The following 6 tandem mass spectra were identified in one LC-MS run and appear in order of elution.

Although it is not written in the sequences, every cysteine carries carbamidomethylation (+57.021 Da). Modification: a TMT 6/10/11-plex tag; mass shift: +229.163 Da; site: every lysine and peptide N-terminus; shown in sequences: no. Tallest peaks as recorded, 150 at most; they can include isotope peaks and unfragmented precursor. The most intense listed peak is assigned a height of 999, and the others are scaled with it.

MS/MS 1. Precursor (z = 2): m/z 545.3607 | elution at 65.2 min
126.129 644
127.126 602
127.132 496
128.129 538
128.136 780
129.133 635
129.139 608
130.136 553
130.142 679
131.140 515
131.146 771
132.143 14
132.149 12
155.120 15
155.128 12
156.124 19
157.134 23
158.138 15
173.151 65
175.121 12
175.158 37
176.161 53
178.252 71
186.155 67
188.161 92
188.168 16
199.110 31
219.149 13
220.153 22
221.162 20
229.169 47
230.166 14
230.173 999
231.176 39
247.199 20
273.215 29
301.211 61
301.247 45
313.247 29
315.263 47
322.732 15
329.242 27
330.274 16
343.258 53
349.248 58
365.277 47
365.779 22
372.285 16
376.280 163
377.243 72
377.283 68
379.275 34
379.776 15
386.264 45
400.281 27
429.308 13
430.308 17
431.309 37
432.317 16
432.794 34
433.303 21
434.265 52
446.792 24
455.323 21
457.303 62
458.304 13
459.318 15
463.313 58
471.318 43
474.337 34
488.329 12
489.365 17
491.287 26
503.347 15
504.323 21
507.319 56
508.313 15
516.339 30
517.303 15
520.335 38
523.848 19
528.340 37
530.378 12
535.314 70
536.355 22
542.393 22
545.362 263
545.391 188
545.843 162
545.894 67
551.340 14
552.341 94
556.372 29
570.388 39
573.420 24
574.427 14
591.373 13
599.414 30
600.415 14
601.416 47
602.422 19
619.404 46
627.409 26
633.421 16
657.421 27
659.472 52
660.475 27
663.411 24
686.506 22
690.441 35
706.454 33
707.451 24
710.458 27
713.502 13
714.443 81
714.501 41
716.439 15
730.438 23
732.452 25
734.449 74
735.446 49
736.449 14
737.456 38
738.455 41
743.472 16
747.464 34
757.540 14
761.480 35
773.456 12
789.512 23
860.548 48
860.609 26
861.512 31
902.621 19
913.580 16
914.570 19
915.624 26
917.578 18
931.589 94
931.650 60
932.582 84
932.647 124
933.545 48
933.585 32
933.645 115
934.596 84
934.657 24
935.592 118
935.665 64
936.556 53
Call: AVGLSGK
Chance of being right: 0.90
Next best: none
Share of listed intensity explained: 67%; Backbone bonds with an ion: 6 of 6; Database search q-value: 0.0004
Peak labels: {"126.129": "tag reporter", "127.126": "tag reporter", "127.132": "tag reporter", "128.129": "tag reporter", "128.136": "tag reporter", "129.133": "tag reporter", "129.139": "tag reporter", "130.136": "tag reporter", "130.142": "tag reporter", "131.140": "tag reporter", "131.146": "tag reporter", "132.143": "tag reporter 13C", "132.149": "tag reporter 13C", "230.173": "tag ion", "231.176": "tag ion 13C", "273.215": "a1", "301.211": "b1", "372.285": "a2", "376.280": "y1", "377.283": "y1 13C", "400.281": "b2", "429.308": "a3", "433.303": "y2", "457.303": "b3", "458.304": "b3 13C", "520.335": "y3", "536.355": "prec-H2O^2", "542.393": "a4", "545.362": "prec^2", "570.388": "b4", "633.421": "y4", "657.421": "b5", "690.441": "y5", "714.443": "b6", "789.512": "y6"}

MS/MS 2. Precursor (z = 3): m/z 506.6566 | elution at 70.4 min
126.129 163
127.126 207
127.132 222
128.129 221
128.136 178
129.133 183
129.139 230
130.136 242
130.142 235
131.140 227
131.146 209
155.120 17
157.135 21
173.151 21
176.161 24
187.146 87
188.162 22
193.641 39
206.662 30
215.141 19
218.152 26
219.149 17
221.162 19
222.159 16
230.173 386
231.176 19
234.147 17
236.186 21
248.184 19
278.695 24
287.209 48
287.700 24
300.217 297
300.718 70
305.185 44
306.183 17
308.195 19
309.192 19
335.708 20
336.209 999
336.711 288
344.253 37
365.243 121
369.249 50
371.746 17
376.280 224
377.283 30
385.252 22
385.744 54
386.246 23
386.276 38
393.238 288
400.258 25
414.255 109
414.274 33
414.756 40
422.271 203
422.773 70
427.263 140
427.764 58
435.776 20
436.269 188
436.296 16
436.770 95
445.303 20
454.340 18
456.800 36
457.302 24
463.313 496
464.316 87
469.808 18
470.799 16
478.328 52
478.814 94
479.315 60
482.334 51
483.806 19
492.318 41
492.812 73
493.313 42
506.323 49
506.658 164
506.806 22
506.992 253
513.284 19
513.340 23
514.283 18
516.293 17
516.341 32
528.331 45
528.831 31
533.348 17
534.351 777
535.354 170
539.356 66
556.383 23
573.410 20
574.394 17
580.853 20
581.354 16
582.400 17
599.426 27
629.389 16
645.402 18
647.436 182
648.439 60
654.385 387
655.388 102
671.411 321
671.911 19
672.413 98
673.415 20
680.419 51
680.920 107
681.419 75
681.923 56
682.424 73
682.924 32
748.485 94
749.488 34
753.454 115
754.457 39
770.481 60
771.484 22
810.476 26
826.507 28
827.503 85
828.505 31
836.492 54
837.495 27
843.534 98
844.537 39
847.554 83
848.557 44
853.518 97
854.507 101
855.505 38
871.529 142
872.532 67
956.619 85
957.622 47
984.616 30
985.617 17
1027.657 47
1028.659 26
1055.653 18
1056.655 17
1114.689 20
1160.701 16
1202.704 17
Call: RIGDVTIASK
Chance of being right: 0.99
Next best: none
Share of listed intensity explained: 76%; Backbone bonds with an ion: 8 of 9; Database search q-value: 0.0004
Peak labels: {"126.129": "tag reporter", "127.126": "tag reporter", "127.132": "tag reporter", "128.129": "tag reporter", "128.136": "tag reporter", "129.133": "tag reporter", "129.139": "tag reporter", "130.136": "tag reporter", "130.142": "tag reporter", "131.140": "tag reporter", "131.146": "tag reporter", "187.146": "int TI-CO", "193.641": "b1^2", "215.141": "int TI", "230.173": "tag ion", "231.176": "tag ion 13C", "278.695": "b3^2", "336.209": "b4^2", "336.711": "b4^2 13C", "376.280": "y1", "377.283": "y1 13C", "385.252": "int VTIA", "385.744": "b5^2", "386.246": "b5^2 13C", "386.276": "b1", "427.263": "b6-H2O^2", "427.764": "b6-H2O^2 13C", "436.269": "b6^2", "436.770": "b6^2 13C", "445.303": "y2-H2O", "463.313": "y2", "464.316": "y2 13C", "482.334": "b2-NH3", "483.806": "b7-H2O^2", "492.812": "b7^2", "493.313": "b7^2 13C", "506.658": "prec^3", "506.992": "prec^3 13C", "516.341": "y3-H2O", "528.331": "b8^2", "528.831": "b8^2 13C", "534.351": "y3", "535.354": "y3 13C", "539.356": "b3-NH3", "556.383": "b3", "647.436": "y4", "648.439": "y4 13C", "654.385": "b4-NH3", "655.388": "b4-NH3 13C", "671.411": "b4", "672.413": "b4 13C", "673.415": "b4 13C2", "748.485": "y5", "749.488": "y5 13C", "753.454": "b5-NH3", "754.457": "b5-NH3 13C", "770.481": "b5", "771.484": "b5 13C", "843.534": "a6", "844.537": "a6 13C", "847.554": "y6", "848.557": "y6 13C", "853.518": "b6-H2O", "854.507": "b6-NH3", "855.505": "b6-NH3 13C", "871.529": "b6", "872.532": "b6 13C", "956.619": "a7", "957.622": "a7 13C", "984.616": "b7", "985.617": "b7 13C", "1027.657": "a8", "1028.659": "a8 13C", "1055.653": "b8", "1056.655": "b8 13C", "1114.689": "y9-H2O"}

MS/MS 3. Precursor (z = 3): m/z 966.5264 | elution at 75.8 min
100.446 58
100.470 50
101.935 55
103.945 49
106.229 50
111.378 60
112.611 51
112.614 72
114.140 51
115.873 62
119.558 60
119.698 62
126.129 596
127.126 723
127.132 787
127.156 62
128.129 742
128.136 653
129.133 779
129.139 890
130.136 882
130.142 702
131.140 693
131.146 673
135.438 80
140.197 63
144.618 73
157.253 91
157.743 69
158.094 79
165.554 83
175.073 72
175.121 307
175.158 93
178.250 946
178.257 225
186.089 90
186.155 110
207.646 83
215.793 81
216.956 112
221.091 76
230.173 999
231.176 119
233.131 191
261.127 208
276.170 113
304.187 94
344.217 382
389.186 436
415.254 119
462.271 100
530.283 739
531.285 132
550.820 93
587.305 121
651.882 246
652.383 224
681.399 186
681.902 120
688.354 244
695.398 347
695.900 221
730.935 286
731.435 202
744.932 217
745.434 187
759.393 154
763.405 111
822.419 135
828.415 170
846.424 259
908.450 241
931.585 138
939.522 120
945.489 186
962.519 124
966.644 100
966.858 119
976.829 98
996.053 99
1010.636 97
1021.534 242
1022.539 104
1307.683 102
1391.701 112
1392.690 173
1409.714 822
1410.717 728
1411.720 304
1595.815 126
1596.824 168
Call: NADGTASVKSVPYQLSSGQSSVTR
Chance of being right: 0.99
Next best: none
Share of listed intensity explained: 78%; Backbone bonds with an ion: 16 of 23; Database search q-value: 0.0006
Peak labels: {"126.129": "tag reporter", "127.126": "tag reporter", "127.132": "tag reporter", "128.129": "tag reporter", "128.136": "tag reporter", "129.133": "tag reporter", "129.139": "tag reporter", "130.136": "tag reporter", "130.142": "tag reporter", "131.140": "tag reporter", "131.146": "tag reporter", "158.094": "y1-NH3", "175.073": "int SS", "175.121": "y1", "186.089": "int GQ", "230.173": "tag ion", "231.176": "tag ion 13C", "233.131": "int PY-CO", "261.127": "int PY", "276.170": "y2", "344.217": "b1", "389.186": "int PYQ", "415.254": "b2", "462.271": "y4", "530.283": "b3", "531.285": "b3 13C", "587.305": "b4", "651.882": "b9^2", "652.383": "b9^2 13C", "688.354": "b5", "695.398": "b10^2", "695.900": "b10^2 13C", "744.932": "b11^2", "745.434": "b11^2 13C", "759.393": "b6", "828.415": "b7-H2O", "846.424": "b7", "908.450": "y9", "945.489": "b8", "1021.534": "y10", "1022.539": "y10 13C", "1391.701": "y13-H2O", "1392.690": "y13-NH3", "1409.714": "y13", "1410.717": "y13 13C", "1411.720": "y13 13C2", "1595.815": "y15", "1596.824": "y15 13C"}

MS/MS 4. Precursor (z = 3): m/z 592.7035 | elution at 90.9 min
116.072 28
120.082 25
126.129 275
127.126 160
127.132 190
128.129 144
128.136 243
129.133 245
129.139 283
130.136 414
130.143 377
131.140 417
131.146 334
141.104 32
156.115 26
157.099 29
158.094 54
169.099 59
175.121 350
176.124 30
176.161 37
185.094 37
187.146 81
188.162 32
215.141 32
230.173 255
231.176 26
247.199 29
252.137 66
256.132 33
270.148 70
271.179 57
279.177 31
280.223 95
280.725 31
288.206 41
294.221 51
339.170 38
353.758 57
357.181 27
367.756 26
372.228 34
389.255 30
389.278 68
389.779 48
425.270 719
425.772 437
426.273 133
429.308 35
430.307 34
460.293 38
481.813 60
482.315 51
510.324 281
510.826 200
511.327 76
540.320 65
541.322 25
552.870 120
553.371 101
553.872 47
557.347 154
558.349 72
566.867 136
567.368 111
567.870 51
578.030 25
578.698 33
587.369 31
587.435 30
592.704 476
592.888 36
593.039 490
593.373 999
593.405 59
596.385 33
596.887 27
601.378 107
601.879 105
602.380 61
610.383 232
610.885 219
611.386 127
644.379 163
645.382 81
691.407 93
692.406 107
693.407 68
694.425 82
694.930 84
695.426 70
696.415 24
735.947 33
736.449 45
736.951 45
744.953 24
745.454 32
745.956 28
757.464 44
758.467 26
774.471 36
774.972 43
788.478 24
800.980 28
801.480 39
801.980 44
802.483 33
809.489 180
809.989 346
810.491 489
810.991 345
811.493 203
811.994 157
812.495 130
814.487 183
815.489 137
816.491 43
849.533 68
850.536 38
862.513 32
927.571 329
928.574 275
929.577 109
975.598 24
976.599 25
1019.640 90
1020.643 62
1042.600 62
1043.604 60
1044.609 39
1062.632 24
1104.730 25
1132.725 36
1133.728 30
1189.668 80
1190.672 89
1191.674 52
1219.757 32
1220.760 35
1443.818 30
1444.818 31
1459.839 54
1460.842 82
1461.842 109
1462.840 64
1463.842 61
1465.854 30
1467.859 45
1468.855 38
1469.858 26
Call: KFDLGISPATIR
Chance of being right: 0.99
Next best: none
Share of listed intensity explained: 75%; Backbone bonds with an ion: 11 of 11; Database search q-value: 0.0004
Peak labels: {"120.082": "imm. F", "126.129": "tag reporter", "127.126": "tag reporter", "127.132": "tag reporter", "128.129": "tag reporter", "128.136": "tag reporter", "129.133": "tag reporter", "129.139": "tag reporter", "130.136": "tag reporter", "130.143": "tag reporter", "131.140": "tag reporter", "131.146": "tag reporter", "141.104": "int PA-CO", "157.099": "int SP-CO", "158.094": "y1-NH3", "169.099": "int PA", "175.121": "y1", "176.124": "y1 13C", "185.094": "int SP", "187.146": "int TI-CO", "215.141": "int TI", "230.173": "tag ion", "231.176": "tag ion 13C", "252.137": "int PAT-H2O", "256.132": "int SPA", "270.148": "int PAT", "271.179": "y2-NH3", "279.177": "y5^2", "288.206": "y2", "294.221": "b1^2", "357.181": "int SPAT", "367.756": "b2^2", "372.228": "y3-NH3", "389.255": "y3", "425.270": "b3^2", "425.772": "b3^2 13C", "426.273": "b3^2 13C2", "460.293": "y4", "481.813": "b4^2", "482.315": "b4^2 13C", "510.324": "b5^2", "510.826": "b5^2 13C", "511.327": "b5^2 13C2", "540.320": "y5-NH3", "541.322": "y5-NH3 13C", "557.347": "y5", "558.349": "y5 13C", "566.867": "b6^2", "567.368": "b6^2 13C", "567.870": "b6^2 13C2", "587.435": "b1", "592.704": "prec^3", "593.039": "prec^3 13C", "593.373": "prec^3 13C2", "601.378": "b7-H2O^2", "601.879": "b7-H2O^2 13C", "602.380": "b7-H2O^2 13C2", "610.383": "b7^2", "610.885": "b7^2 13C", "611.386": "b7^2 13C2", "644.379": "y6", "645.382": "y6 13C", "694.425": "b9^2", "694.930": "b9^2 13C", "695.426": "b9^2 13C2", "735.947": "b10-H2O^2", "736.449": "b10-H2O^2 13C", "736.951": "b10-H2O^2 13C2", "744.953": "b10^2", "745.454": "b10^2 13C", "745.956": "b10^2 13C2", "757.464": "y7", "758.467": "y7 13C", "814.487": "y8", "815.489": "y8 13C", "816.491": "y8 13C2", "849.533": "b3", "850.536": "b3 13C", "927.571": "y9", "928.574": "y9 13C", "929.577": "y9 13C2", "1019.640": "b5", "1020.643": "b5 13C", "1042.600": "y10", "1043.604": "y10 13C", "1044.609": "y10 13C2", "1104.730": "a6", "1132.725": "b6", "1133.728": "b6 13C", "1189.668": "y11", "1190.672": "y11 13C", "1191.674": "y11 13C2", "1219.757": "b7", "1220.760": "b7 13C"}

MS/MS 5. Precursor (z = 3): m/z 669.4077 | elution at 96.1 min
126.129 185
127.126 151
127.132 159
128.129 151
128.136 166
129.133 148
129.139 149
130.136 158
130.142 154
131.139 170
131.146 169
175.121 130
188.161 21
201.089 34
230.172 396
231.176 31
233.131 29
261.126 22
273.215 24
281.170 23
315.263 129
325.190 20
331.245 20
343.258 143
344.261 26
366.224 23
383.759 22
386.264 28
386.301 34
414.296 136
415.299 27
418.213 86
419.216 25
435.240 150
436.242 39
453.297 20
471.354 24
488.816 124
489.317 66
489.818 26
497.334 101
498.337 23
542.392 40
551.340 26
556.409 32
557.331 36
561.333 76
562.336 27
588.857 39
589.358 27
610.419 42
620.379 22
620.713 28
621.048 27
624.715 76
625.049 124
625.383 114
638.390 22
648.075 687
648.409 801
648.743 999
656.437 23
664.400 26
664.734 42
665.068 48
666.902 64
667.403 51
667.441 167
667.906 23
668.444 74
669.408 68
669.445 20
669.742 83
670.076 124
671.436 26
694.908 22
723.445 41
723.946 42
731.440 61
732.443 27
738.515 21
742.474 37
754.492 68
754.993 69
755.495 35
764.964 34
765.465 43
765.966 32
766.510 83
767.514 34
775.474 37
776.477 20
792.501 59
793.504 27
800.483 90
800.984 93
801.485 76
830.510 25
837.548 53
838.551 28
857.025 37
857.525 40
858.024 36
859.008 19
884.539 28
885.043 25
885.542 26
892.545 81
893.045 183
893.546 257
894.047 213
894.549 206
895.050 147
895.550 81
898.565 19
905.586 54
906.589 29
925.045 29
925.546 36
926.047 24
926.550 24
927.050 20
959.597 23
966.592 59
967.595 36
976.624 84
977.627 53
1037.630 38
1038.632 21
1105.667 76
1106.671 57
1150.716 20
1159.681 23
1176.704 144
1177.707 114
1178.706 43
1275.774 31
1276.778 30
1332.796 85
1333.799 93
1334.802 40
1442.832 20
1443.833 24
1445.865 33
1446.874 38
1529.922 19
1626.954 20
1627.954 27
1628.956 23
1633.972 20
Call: LAM(ox)LGVAEALKPYR
Chance of being right: 0.99
Next best: none
Share of listed intensity explained: 72%; Backbone bonds with an ion: 12 of 13; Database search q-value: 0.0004
Peak labels: {"126.129": "tag reporter", "127.126": "tag reporter", "127.132": "tag reporter", "128.129": "tag reporter", "128.136": "tag reporter", "129.133": "tag reporter", "129.139": "tag reporter", "130.136": "tag reporter", "130.142": "tag reporter", "131.139": "tag reporter", "131.146": "tag reporter", "175.121": "y1", "230.172": "tag ion", "231.176": "tag ion 13C", "315.263": "a1", "343.258": "b1", "344.261": "b1 13C", "386.301": "a2", "414.296": "b2", "415.299": "b2 13C", "418.213": "y3-NH3", "419.216": "y3-NH3 13C", "435.240": "y3", "436.242": "y3 13C", "453.297": "y5^2", "488.816": "y6^2", "489.317": "y6^2 13C", "489.818": "y6^2 13C2", "497.334": "b3-CH4SO", "498.337": "b3-CH4SO 13C", "542.392": "int ALK", "561.333": "b3", "562.336": "b3 13C", "588.857": "y8^2", "589.358": "y8^2 13C", "610.419": "b4-CH4SO", "638.390": "y9^2", "648.075": "prec-CH4SO^3", "648.409": "prec-CH4SO^3 13C", "648.743": "prec-CH4SO^3 13C2", "666.902": "y10^2", "667.403": "y10^2 13C", "667.441": "b5-CH4SO", "667.906": "y10^2 13C2", "668.444": "b5-CH4SO 13C", "669.408": "prec^3", "669.445": "b5-CH4SO 13C2", "669.742": "prec^3 13C", "670.076": "prec^3 13C2", "671.436": "int EALK", "723.445": "y11^2", "723.946": "y11^2 13C", "731.440": "b5", "732.443": "b5 13C", "766.510": "b6-CH4SO", "767.514": "b6-CH4SO 13C", "775.474": "y4-NH3", "776.477": "y4-NH3 13C", "792.501": "y4", "793.504": "y4 13C", "830.510": "b6", "837.548": "b7-CH4SO", "838.551": "b7-CH4SO 13C", "905.586": "y5", "906.589": "y5 13C", "959.597": "y6-NH3", "966.592": "b8-CH4SO", "967.595": "b8-CH4SO 13C", "976.624": "y6", "977.627": "y6 13C", "1037.630": "b9-CH4SO", "1038.632": "b9-CH4SO 13C", "1105.667": "y7", "1106.671": "y7 13C", "1150.716": "b10-CH4SO", "1159.681": "y8-NH3", "1176.704": "y8", "1177.707": "y8 13C", "1178.706": "y8 13C2", "1275.774": "y9", "1276.778": "y9 13C", "1332.796": "y10", "1333.799": "y10 13C", "1334.802": "y10 13C2"}

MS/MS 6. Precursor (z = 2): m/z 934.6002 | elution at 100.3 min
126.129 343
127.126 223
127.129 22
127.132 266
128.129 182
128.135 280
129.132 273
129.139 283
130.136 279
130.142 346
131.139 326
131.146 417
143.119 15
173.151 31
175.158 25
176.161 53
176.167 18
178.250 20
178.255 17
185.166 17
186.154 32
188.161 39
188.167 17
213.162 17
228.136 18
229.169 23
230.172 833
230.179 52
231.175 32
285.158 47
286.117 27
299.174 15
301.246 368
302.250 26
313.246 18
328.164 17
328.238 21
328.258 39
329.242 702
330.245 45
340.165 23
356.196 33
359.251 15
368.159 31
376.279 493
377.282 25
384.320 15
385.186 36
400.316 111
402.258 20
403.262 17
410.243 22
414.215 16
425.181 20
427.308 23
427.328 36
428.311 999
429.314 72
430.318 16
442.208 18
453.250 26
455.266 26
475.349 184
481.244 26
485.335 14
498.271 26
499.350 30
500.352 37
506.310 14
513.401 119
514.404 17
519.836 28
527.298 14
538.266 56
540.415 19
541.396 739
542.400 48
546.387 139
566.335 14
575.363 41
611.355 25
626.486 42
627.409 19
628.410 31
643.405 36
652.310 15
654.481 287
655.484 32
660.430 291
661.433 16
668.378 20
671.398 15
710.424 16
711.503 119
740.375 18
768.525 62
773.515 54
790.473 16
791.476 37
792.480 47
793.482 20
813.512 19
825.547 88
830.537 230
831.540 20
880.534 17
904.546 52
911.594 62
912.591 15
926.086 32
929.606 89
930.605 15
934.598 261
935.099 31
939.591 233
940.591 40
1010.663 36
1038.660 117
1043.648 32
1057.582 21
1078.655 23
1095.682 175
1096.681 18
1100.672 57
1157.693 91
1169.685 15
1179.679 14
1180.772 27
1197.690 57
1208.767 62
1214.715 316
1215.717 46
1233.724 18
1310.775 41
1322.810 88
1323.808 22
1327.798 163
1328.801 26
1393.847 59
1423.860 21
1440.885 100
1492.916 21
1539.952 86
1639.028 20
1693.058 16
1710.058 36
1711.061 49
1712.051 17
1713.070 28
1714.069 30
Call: VVIIGGGNVGINAVK
Chance of being right: 0.99
Next best: none
Share of listed intensity explained: 88%; Backbone bonds with an ion: 14 of 14; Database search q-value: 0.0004
Peak labels: {"126.129": "tag reporter", "127.126": "tag reporter", "127.129": "tag reporter", "127.132": "tag reporter", "128.129": "tag reporter", "128.135": "tag reporter", "129.132": "tag reporter", "129.139": "tag reporter", "130.136": "tag reporter", "130.142": "tag reporter", "131.139": "tag reporter", "131.146": "tag reporter", "185.166": "int VI-CO", "213.162": "int VI", "228.136": "int IN", "230.172": "tag ion", "231.175": "tag ion 13C", "285.158": "int GIN", "286.117": "int GGGN", "299.174": "int INA", "301.246": "a1", "302.250": "a1 13C", "328.164": "int GGNV", "329.242": "b1", "330.245": "b1 13C", "356.196": "int GINA", "359.251": "y1-NH3", "376.279": "y1", "377.282": "y1 13C", "400.316": "a2", "428.311": "b2", "429.314": "b2 13C", "430.318": "b2 13C2", "475.349": "y2", "513.401": "a3", "514.404": "a3 13C", "541.396": "b3", "542.400": "b3 13C", "546.387": "y3", "626.486": "a4", "643.405": "y4-NH3", "654.481": "b4", "655.484": "b4 13C", "660.430": "y4", "661.433": "y4 13C", "711.503": "b5", "768.525": "b6", "773.515": "y5", "813.512": "y6-NH3", "825.547": "b7", "830.537": "y6", "831.540": "y6 13C", "911.594": "a8", "912.591": "a8 13C", "926.086": "prec-NH3^2", "929.606": "y7", "930.605": "y7 13C", "934.598": "prec^2", "935.099": "prec^2 13C", "939.591": "b8", "940.591": "b8 13C", "1010.663": "a9", "1038.660": "b9", "1043.648": "y8", "1078.655": "b10-NH3", "1095.682": "b10", "1096.681": "b10 13C", "1100.672": "y9", "1157.693": "y10", "1180.772": "a11", "1197.690": "y11-NH3", "1208.767": "b11", "1214.715": "y11", "1215.717": "y11 13C", "1310.775": "y12-NH3", "1322.810": "b12", "1323.808": "b12 13C", "1327.798": "y12", "1328.801": "y12 13C", "1393.847": "b13", "1423.860": "y13-NH3", "1440.885": "y13", "1492.916": "b14", "1539.952": "y14"}

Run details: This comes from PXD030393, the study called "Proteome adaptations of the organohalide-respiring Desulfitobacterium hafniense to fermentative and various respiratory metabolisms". Sample origin: Desulfitobacterium hafniense DCB-2. Sample details: strain: DCB-2; material: cells; extract: OFF-Gel peptide fraction; fraction: 12. The protease used was trypsin. Fragmentation by HCD; spectra measured on Orbitrap Fusion Lumos.